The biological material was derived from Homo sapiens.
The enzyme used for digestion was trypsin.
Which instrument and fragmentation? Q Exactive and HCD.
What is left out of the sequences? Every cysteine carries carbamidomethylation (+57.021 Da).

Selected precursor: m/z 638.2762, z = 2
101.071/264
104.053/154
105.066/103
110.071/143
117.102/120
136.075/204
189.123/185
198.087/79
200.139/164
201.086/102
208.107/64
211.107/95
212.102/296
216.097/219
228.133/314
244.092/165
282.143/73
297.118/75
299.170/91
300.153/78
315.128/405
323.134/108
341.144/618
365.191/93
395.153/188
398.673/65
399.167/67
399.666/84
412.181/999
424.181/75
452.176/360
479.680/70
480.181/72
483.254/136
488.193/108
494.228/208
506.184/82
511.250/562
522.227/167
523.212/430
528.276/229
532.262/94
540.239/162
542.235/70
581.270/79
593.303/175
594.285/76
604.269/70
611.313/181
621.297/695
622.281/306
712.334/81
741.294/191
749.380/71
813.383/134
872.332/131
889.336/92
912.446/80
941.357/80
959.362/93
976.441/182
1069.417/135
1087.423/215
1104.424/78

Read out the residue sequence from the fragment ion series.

Precursor: m/z 638.2762; charge: 2+; neutral mass: 1274.538 Da.

Beginning at a proton (1.007), read the b ions from the N-terminus:
b2 228.133: +227.126 = maybe A + R, or L/I + N, or Q + V; order not shown
b3 365.191: +137.058 = H
b4 494.228: +129.037 = E
b5 581.270: +87.042 = S
b6 741.294: +160.024 = C(+57.02)
b7 872.332: +131.038 = M
b8 959.362: +87.030 = S
b9 1087.423: +128.061 = Q
Beyond the last b ion, up to the whole peptide (MH+, less water): 170.11 = maybe A + V, or G + L/I; order not shown

Result: <gap 227.126>HESCMSQ<gap 170.11>, incomplete where a mass is shown.

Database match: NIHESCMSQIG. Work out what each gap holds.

NI weighs 227.127, for the gap of 227.126.
IG weighs 170.106, for the gap of 170.11.
The peptide's calculated mass is 1274.538 Da.

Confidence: very high
Peaks accounted for: 101.071 immonium Q, 104.053 immonium M, 110.071 immonium H, 189.123 y2, 200.139 a2, 211.107 b2-NH3, 228.133 b2, 299.170 y3-H2O, 300.153 y3-NH3, 365.191 b3, 480.181 b8^2+, 494.228 b4, 581.270 b5, 741.294 b6, 872.332 b7, 941.357 b8-H2O, 959.362 b8, 1069.417 b9-H2O, 1087.423 b9